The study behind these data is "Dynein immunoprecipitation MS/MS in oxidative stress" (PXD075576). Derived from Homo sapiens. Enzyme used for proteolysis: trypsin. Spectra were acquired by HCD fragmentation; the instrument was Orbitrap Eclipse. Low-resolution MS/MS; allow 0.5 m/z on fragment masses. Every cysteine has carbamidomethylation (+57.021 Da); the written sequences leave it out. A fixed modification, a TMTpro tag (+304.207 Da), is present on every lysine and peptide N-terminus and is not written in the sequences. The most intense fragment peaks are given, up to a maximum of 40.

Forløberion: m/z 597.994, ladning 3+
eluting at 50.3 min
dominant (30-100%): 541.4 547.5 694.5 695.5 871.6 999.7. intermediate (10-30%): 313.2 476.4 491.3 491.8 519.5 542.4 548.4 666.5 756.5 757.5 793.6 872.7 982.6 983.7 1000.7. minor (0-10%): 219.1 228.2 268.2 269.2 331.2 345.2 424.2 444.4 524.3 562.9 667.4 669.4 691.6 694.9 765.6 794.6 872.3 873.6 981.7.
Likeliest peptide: GGGAFVQN(deam)SQPVAVR
Assignment confidence: probable
Lower-ranked matches: none close
Modifications: deamidation on N8
Theoretical neutral mass: 1790.9600 Da
Cleavages seen: 10 of 14
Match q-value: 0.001
Protein: Kinesin-1 heavy chain (KIF5B, P33176)
Residues: 942-956
Observed mass: 1790.960 Da
Stretches of unproven order: G1-G3, A13-R15
Peak labels:
- 345.2: y3
- 444.4: y4
- 476.4: b3
- 491.3: y9-H2O(2+)
- 541.4: y5
- 542.4: y5+i
- 547.5: b4
- 548.4: b4+i
- 669.4: y6
- 694.5: b5
- 756.5: y7
- 765.6: a6
- 793.6: b6
- 794.6: b6+i
- 871.6: y8
- 982.6: y9-NH3
- 983.7: y9-NH3+i
- 999.7: y9
- 1000.7: y9+i